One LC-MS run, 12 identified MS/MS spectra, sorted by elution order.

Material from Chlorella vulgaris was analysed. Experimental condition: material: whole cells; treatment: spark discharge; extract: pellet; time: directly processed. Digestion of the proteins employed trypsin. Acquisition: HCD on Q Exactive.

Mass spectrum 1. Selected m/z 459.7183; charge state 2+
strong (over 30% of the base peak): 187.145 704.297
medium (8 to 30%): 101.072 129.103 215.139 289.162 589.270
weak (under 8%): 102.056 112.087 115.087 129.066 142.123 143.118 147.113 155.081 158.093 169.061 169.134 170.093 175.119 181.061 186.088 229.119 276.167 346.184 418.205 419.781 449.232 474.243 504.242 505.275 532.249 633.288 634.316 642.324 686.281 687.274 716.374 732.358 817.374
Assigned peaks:
- y1, 175.119
- y3, 289.162
- y4, 418.205
- y5, 532.249
- y6, 589.270
- y7, 704.297
- y8, 817.374
- b2, 215.139
- y1-NH3, 158.093
- y7-H2O, 686.281
- y7-NH3, 687.274
- a2, 187.145
- int. ID, 229.119
- immonium E, 102.056
- immonium R-NH3, 112.087
Suggested sequence: TIDGNEGGR, probability 99%
Modified residues: none; Matched intensity: 75%

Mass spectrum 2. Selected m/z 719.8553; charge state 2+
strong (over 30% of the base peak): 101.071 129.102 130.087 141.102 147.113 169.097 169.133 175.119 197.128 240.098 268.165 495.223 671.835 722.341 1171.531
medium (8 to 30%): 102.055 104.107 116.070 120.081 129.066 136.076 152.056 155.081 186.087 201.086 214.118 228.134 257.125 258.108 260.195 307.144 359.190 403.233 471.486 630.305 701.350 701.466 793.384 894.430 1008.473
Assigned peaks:
- y1, 147.113
- y2, 307.144
- y4, 495.223
- y7, 722.341
- y8, 793.384
- y9, 894.430
- y10, 1008.473
- y11, 1171.531
- b2, 169.097
- b3, 268.165
- y1-H2O, 129.102
- y1-NH3, 130.087
- a2, 141.102
- int. AG-CO, 101.071
- int. AG, 129.066
- int. PV-CO, 169.133
- int. PV, 197.128
- int. GAV, 228.134
- int. AVTS, 359.190
- immonium Y, 136.076
Suggested sequence: APVYNTAGAVTSC(+57.02)K, probability 99%
Modified residues: carbamidomethylation on C13; Matched intensity: 69%

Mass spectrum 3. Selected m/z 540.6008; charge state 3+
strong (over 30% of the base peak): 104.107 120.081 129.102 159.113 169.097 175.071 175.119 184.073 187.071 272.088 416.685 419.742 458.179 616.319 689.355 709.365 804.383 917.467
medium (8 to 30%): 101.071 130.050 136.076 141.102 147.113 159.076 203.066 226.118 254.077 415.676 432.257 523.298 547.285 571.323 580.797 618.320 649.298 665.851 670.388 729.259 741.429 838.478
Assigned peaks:
- y1, 175.119
- y3, 432.257
- y4, 547.285
- y5, 618.320
- y6, 689.355
- y7, 804.383
- y8, 917.467
- y10^2+, 580.797
- y11^2+, 616.319
- y12^2+, 665.851
- y13^2+, 709.365
- b2, 203.066
- b3-H2O, 272.088
- a2, 175.071
Suggested sequence: DSSVADKLDAADKER, probability 99%
Modified residues: none; Matched intensity: 38%

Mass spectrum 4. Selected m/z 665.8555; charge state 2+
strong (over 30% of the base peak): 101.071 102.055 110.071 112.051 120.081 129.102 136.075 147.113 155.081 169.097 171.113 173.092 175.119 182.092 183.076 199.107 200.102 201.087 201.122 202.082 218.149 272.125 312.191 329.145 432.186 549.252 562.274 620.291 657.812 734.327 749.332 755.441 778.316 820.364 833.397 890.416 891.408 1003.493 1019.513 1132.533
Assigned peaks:
- y1, 147.113
- y9, 1019.513
- b2, 199.107
- b3, 312.191
- y1-H2O, 129.102
- a2, 171.113
- immonium Q, 101.071
- immonium E, 102.055
- immonium Y, 136.075
Suggested sequence: TPLPAEYVANQK, probability 90%
Modified residues: none; Matched intensity: 29%
Likely also present: QAELGVGDC(+57.02)GGLR (2+), giving y1 175.119, b2 200.102, b3 329.145, y5 562.274, y7 734.327, y8 833.397, y9 890.416, y10 1003.493

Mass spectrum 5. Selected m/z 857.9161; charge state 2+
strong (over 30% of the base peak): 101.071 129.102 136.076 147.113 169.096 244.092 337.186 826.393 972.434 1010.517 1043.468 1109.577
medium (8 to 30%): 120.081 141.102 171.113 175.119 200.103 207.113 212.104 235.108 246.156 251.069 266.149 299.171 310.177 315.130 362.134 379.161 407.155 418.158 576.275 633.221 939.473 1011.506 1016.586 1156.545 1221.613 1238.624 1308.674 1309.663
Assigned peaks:
- y1, 147.113
- y2, 310.177
- y7, 826.393
- y8, 939.473
- y9, 1010.517
- y10, 1109.577
- y12, 1308.674
- b3, 244.092
- b4, 407.155
- y1-H2O, 129.102
- a4, 379.161
- int. AQV, 299.171
- int. STND, 418.158
- immonium Q, 101.071
- immonium Y, 136.076
Suggested sequence: GDAYAQVAISTNDVYK, probability 99%
Modified residues: none; Matched intensity: 50%

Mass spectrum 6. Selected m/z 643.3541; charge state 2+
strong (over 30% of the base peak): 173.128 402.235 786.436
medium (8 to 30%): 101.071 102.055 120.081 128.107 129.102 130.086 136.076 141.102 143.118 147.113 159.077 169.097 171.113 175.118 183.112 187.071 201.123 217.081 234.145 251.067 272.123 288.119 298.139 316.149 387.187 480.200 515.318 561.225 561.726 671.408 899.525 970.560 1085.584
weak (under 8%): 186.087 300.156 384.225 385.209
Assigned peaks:
- y1, 147.113
- y2, 234.145
- y4, 402.235
- y5, 515.318
- y7, 671.408
- y8, 786.436
- y9, 899.525
- y10, 970.560
- y11, 1085.584
- b2, 201.123
- b3, 316.149
- b4, 387.187
- y1-H2O, 129.102
- y1-NH3, 130.086
- y4-H2O, 384.225
- y4-NH3, 385.209
- b2-H2O, 183.112
- b3-H2O, 298.139
- a2, 173.128
- int. PA-CO, 141.102
- int. AS, 159.077
- int. PA, 169.097
- int. DA, 187.071
- int. TD, 217.081
- int. DGV, 272.123
- int. TDA, 288.119
- int. DAL, 300.156
Suggested sequence: VTDALDGVLPASK, probability 99%
Modified residues: none; Matched intensity: 75%

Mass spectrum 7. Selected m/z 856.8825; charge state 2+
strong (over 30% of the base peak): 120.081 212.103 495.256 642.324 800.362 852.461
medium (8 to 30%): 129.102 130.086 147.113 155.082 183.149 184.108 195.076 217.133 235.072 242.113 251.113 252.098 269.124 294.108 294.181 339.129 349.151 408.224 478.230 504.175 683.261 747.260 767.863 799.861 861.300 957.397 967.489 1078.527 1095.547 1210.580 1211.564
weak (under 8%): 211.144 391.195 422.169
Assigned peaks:
- y1, 147.113
- y2, 294.181
- y3, 408.224
- y4, 495.256
- y5, 642.324
- y7, 852.461
- y8, 967.489
- y9, 1095.547
- y10, 1210.580
- y14^2+, 799.861
- b2, 212.103
- b3, 269.124
- b8, 861.300
- y1-H2O, 129.102
- y1-NH3, 130.086
- y3-NH3, 391.195
- y4-NH3, 478.230
- y9-NH3, 1078.527
- y14-CH4SO^2+, 767.863
- b2-NH3, 195.076
- b3-H2O, 251.113
- b3-NH3, 252.098
- b4-NH3, 339.129
- a2, 184.108
- int. PG, 155.082
- int. PI-CO, 183.149
- int. PI, 211.144
- int. PGS, 242.113
- int. FSN, 349.151
- int. PGSM(+15.99)D, 504.175
- immonium F, 120.081
- y14^2+ iso1, 800.362
Suggested sequence: NPGSM(+15.99)DQDPIFSNFK, probability 99%
Modified residues: oxidation on M5; Matched intensity: 87%

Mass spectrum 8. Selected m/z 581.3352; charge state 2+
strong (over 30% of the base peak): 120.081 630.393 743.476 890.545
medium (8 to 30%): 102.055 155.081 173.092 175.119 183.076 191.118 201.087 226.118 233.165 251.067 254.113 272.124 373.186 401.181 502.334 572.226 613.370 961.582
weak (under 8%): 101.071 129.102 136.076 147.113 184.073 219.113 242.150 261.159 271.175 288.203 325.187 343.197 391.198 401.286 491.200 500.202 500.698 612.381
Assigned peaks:
- y1, 175.119
- y2, 288.203
- y3, 401.286
- y4, 502.334
- y5, 630.393
- y6, 743.476
- y7, 890.545
- y8, 961.582
- b2, 201.087
- b3, 272.124
- y2-NH3, 271.175
- y5-H2O, 612.381
- y5-NH3, 613.370
- b2-H2O, 183.076
- b3-H2O, 254.113
- b4-H2O, 401.181
- a1, 102.055
- a2, 173.092
- int. AF-CO, 191.118
- int. AF, 219.113
- int. FI-CO, 233.165
- int. IQ, 242.150
- int. FI, 261.159
- int. IQT-H2O, 325.187
- int. IQT, 343.197
- immonium Q, 101.071
- immonium F, 120.081
Suggested sequence: EAAFIQTIIR, probability 99%
Modified residues: none; Matched intensity: 85%

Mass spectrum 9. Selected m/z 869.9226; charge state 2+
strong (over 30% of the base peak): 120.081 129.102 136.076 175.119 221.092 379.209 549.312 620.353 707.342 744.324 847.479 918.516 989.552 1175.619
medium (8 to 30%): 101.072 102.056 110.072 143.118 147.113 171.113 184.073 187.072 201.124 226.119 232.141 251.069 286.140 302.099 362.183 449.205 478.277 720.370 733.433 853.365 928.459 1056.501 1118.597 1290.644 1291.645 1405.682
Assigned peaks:
- y1, 175.119
- y2, 232.141
- y3, 379.209
- y4, 478.277
- y5, 549.312
- y6, 620.353
- y7, 733.433
- y8, 847.479
- y9, 918.516
- y10, 989.552
- y11, 1118.597
- y12, 1175.619
- y13, 1290.644
- y14, 1405.682
- b2, 221.092
- b4, 449.205
- y3-NH3, 362.183
- int. GL-CO, 143.118
- int. GL, 171.113
- int. GE, 187.072
- int. GLD, 286.140
- int. DGE, 302.099
- immonium E, 102.056
- immonium F, 120.081
- immonium Y, 136.076
- y13 iso1, 1291.645
Suggested sequence: YGLDDGEAANIAAVFGR, probability 99%
Modified residues: none; Matched intensity: 74%

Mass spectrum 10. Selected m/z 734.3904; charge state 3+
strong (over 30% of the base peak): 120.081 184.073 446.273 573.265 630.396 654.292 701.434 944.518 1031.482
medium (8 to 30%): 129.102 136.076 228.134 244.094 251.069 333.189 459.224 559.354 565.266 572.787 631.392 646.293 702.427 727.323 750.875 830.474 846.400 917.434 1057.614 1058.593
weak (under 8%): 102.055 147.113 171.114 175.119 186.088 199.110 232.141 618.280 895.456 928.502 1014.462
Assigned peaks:
- y1, 175.119
- y2, 232.141
- y3, 333.189
- y4, 446.273
- y5, 559.354
- y6, 630.396
- y7, 701.434
- y8, 830.474
- y9, 944.518
- b2, 199.110
- b9, 846.400
- b10, 917.434
- b11, 1031.482
- b11-NH3, 1014.462
- a2, 171.114
- a3, 228.134
- int. AN, 186.088
- int. NE, 244.094
- immonium E, 102.055
- immonium F, 120.081
Suggested sequence: TPGFSGADLANLLNEAAILTGR, probability 99%
Modified residues: none; Matched intensity: 51%

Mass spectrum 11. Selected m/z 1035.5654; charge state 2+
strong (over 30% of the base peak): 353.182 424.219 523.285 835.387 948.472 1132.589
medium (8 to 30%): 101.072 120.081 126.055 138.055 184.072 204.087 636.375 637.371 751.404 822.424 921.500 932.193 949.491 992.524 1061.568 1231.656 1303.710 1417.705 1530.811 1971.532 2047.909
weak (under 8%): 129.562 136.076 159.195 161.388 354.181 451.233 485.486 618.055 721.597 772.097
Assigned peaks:
- y7, 835.387
- y8, 948.472
- y10, 1132.589
- y11, 1231.656
- y13, 1417.705
- y14, 1530.811
- b3-NH3, 353.182
- b4-NH3, 424.219
- b5-NH3, 523.285
- b6-NH3, 636.375
- b8-NH3, 822.424
- b9-NH3, 921.500
- b10-NH3, 992.524
- a1, 101.072
- immonium Y, 136.076
Suggested sequence: QLQAVLDAVAIIPEAAEYR, probability 90%
Modified residues: none; Matched intensity: 69%

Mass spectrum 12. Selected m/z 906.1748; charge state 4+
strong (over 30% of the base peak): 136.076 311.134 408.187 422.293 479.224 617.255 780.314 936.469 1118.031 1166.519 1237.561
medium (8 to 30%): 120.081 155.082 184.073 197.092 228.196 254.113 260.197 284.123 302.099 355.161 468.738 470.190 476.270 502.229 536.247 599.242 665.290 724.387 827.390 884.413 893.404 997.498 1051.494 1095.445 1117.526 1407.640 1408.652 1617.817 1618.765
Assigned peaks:
- y2, 260.197
- y4, 476.270
- y6, 724.387
- y8, 936.469
- y8^2+, 468.738
- y9, 1051.494
- y10, 1166.519
- y11, 1237.561
- y15, 1617.817
- y21^2+, 1117.526
- b2-NH3, 197.092
- b3-NH3, 254.113
- b4-NH3, 311.134
- b5-NH3, 408.187
- b6-NH3, 479.224
- b7-NH3, 536.247
- b8-NH3, 665.290
- b9-NH3, 780.314
- b10-NH3, 893.404
- b12-NH3, 1095.445
- int. GP, 155.082
- int. PGE, 284.123
- int. GED, 302.099
- int. PAGE, 355.161
- int. PAGED, 470.190
- int. PGEAF, 502.229
- int. PGEAFD, 617.255
- immonium F, 120.081
- immonium Y, 136.076
- y21^2+ iso1, 1118.031
Suggested sequence: VNGGPAGEDLDSLYPGEAFDPLGLADDPDTFSELK, probability 90%
Modified residues: none; Matched intensity: 85%